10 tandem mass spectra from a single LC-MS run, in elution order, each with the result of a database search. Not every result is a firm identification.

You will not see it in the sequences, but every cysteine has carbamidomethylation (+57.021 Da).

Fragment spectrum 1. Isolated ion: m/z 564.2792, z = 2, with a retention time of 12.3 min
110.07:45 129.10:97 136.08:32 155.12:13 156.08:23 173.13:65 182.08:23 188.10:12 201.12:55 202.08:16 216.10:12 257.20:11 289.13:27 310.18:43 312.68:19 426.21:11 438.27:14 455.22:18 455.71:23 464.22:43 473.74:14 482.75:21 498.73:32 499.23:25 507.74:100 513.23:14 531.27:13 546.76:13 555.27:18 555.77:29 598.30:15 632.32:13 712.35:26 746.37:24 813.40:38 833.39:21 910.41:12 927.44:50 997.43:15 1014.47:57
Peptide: LSNTNCKKY (confidence 0.99)
Mods: only the fixed ones | Elemental formula: C47H78N14O16S | From protein: Chymotrypsinogen A (P00766) | Order taken from the database: none
Interpreted peaks: 136.08 is imm Y; 173.13 is a2; 182.08 is y1; 188.10 is int NT-CO; 201.12 is b2; 202.08 is int SN; 216.10 is int NT; 257.20 is int KK; 289.13 is int CK; 310.18 is y2; 438.27 is y3; 455.22 is y7-H2O^2+; 455.71 is y7-NH3^2+; 464.22 is y7^2+; 473.74 is b8^2+; 498.73 is y8-H2O^2+; 499.23 is y8-NH3^2+; 507.74 is y8^2+; 513.23 is b5-NH3; 555.27 is precursor-H2O^2+; 555.77 is precursor-NH3^2+; 598.30 is y4; 712.35 is y5; 813.40 is y6; 910.41 is y7-NH3; 927.44 is y7; 1014.47 is y8

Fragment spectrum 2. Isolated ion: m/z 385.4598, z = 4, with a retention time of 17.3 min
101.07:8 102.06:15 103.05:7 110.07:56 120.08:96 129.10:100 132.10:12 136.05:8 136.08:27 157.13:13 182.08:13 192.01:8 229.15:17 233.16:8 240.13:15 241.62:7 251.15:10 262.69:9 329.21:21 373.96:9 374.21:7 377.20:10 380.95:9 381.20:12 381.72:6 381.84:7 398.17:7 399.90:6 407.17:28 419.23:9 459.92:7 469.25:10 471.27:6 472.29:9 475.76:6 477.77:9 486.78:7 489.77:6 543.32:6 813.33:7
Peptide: HKTDSEDLQKKPL (confidence 0.85); or something else (confidence 0.15)
Mods: none | Elemental formula: C66H111N19O23 | From protein: Prolyl endopeptidase-like (PREPL, Q4J6C6) | Order taken from the database: H1-D4, S5-D7, L8-K11
Interpreted peaks: 101.07 is imm Q; 102.06 is imm E; 110.07 is imm H; 132.10 is y1; 229.15 is y2; 241.62 is b4^2+; 381.20 is precursor-NH3^4+; 398.17 is b7-H2O^2+; 407.17 is b7^2+; 813.33 is b7

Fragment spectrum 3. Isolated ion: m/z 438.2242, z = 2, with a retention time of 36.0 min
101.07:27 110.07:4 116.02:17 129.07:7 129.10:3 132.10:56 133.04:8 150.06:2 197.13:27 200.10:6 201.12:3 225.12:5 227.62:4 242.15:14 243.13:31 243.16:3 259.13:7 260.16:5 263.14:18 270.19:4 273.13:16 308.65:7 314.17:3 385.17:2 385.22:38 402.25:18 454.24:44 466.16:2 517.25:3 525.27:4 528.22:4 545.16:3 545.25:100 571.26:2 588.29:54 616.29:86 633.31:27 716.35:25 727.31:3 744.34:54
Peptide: RLDCAQL (confidence 0.90)
Mods: only the fixed ones | Elemental formula: C35H62N12O12S | From protein: 2',3'-cyclic-nucleotide 3'-phosphodiesterase (CNP, P09543) | Order taken from the database: R1-L2
Interpreted peaks: 101.07 is imm Q; 132.10 is y1; 133.04 is imm C(cam); 200.10 is int AQ; 242.15 is y2-H2O; 243.13 is y2-NH3; 260.16 is y2; 270.19 is b2; 273.13 is b4^2+; 308.65 is b5^2+; 314.17 is y3-NH3; 385.22 is b3; 517.25 is a4; 528.22 is b4-NH3; 545.25 is b4; 588.29 is a5; 616.29 is b5; 716.35 is a6; 744.34 is b6

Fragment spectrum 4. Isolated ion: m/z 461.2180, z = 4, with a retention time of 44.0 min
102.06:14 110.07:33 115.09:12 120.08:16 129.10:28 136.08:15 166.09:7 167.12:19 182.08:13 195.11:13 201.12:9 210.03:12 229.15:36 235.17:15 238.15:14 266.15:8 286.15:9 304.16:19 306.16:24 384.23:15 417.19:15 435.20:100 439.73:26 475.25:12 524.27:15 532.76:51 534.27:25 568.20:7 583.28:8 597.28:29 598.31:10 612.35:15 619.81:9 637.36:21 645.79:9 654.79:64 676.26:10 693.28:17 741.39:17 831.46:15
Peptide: unassigned

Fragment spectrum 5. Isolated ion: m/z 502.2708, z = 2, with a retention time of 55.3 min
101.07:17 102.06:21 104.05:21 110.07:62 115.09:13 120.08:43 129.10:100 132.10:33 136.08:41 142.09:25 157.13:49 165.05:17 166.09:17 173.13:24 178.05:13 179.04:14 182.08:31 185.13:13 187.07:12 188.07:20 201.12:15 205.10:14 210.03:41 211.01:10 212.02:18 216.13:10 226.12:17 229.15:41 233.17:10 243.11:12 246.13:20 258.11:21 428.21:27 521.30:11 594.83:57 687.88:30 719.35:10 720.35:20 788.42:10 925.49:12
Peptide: not identified

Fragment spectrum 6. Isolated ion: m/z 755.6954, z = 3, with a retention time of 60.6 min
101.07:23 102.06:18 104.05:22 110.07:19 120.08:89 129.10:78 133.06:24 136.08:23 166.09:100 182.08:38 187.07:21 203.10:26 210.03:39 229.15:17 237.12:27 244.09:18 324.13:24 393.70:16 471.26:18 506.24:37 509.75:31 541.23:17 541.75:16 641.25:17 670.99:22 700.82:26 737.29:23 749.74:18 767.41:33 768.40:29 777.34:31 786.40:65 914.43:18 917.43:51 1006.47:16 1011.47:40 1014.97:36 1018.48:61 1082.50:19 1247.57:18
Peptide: KLEATQDMTPSSKAPQEADAF (confidence 0.90)
Mods: none | Elemental formula: C96H153N25O36S | From protein: Microtubule-associated protein 2 (MAP2, P11137) | Order taken from the database: K1-D7, P10-A14, P15-D19
Interpreted peaks: 101.07 is imm Q; 102.06 is imm E; 104.05 is imm M; 120.08 is imm F; 166.09 is y1; 187.07 is int AD; 237.12 is y2; 244.09 is int QD; 393.70 is b7^2+; 471.26 is int PSSKA; 509.75 is b9^2+; 541.23 is int PQEAD; 768.40 is b7-H2O; 777.34 is y7; 786.40 is b7; 917.43 is b8; 1006.47 is b19-NH3^2+; 1014.97 is b19^2+; 1018.48 is b9; 1247.57 is y12

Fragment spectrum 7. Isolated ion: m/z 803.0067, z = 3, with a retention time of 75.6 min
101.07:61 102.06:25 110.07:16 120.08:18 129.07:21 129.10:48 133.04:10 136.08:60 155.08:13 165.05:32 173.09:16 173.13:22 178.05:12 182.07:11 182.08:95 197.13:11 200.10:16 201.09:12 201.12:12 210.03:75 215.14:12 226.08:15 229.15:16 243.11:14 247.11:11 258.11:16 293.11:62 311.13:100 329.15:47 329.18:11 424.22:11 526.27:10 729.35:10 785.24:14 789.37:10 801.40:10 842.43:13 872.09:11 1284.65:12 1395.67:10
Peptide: no peptide assigned

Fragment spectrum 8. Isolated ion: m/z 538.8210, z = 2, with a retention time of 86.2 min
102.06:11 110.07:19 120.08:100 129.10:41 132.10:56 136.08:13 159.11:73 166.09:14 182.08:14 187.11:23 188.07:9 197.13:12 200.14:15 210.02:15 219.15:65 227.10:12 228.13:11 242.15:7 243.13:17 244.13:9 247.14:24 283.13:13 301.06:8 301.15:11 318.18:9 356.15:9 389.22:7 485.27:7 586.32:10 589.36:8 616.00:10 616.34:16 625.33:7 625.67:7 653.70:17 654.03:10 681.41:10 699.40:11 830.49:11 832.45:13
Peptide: VFAAVKDTIL (confidence 0.95)
Mods: none | Elemental formula: C51H85N11O14 | Order taken from the database: V1-F2, K6-T8
Interpreted peaks: 120.08 is imm F; 132.10 is y1; 219.15 is a2; 242.15 is int AAV; 247.14 is b2; 318.18 is b3; 389.22 is b4; 589.36 is y5; 830.49 is y8; 832.45 is b8

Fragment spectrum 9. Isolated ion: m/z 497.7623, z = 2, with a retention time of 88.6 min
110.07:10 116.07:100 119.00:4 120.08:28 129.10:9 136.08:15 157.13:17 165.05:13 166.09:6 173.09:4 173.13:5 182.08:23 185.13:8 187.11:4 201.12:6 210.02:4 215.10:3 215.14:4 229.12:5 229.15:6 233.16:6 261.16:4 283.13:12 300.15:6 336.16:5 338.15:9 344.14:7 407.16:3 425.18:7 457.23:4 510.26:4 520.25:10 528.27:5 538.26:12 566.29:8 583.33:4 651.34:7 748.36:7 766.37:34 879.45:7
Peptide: AEHSLLDLP (confidence 0.98)
Mods: none | Elemental formula: C44H71N11O15 | From protein: Ceramide-1-phosphate transfer protein (CPTP, Q5TA50) | Order taken from the database: A1-H3
Interpreted peaks: 110.07 is imm H; 116.07 is y1; 173.09 is a2; 173.13 is int SL-CO; 201.12 is int SL; 229.12 is int LD; 229.15 is y2; 338.15 is b3; 407.16 is b4-H2O; 425.18 is b4; 510.26 is a5; 520.25 is b5-H2O; 538.26 is b5; 651.34 is b6; 748.36 is b7-H2O; 766.37 is b7; 879.45 is b8

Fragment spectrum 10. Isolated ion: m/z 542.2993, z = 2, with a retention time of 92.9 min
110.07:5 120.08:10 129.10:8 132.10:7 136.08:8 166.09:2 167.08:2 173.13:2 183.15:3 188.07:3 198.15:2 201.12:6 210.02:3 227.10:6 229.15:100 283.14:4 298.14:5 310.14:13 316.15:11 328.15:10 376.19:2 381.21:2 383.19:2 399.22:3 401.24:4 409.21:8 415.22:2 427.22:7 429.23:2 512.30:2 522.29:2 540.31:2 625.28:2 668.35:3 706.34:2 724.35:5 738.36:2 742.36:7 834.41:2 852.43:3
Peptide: LSDIPETVPL (confidence 0.95)
Mods: none | Elemental formula: C49H82N10O17 | From protein: 3-ketoacyl-CoA thiolase, peroxisomal (ACAA1, P09110) | Order taken from the database: L1-S2, P5-V8
Interpreted peaks: 132.10 is y1; 173.13 is a2; 201.12 is b2; 227.10 is int PE; 229.15 is y2; 298.14 is b3-H2O; 310.14 is int PET-H2O; 316.15 is b3; 328.15 is int PET; 401.24 is a4; 427.22 is int PETV; 429.23 is b4; 738.36 is b7-H2O

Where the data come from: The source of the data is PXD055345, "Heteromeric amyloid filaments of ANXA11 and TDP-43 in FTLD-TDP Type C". The origin of the sample is Homo sapiens. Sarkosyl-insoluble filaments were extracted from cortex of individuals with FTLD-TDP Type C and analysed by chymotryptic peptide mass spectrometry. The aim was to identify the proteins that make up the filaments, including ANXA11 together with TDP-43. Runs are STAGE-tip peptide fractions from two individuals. Sample conditions: material: prefrontal cortex, sarkosyl-insoluble filament extract; clinical group: FTLD-TDP type C; extract: sarkosyl-insoluble, chymotrypsin digest; fraction: 1. Digestion of the proteins employed chymotrypsin. Precursors were fragmented using HCD; instrument: Q Exactive Plus.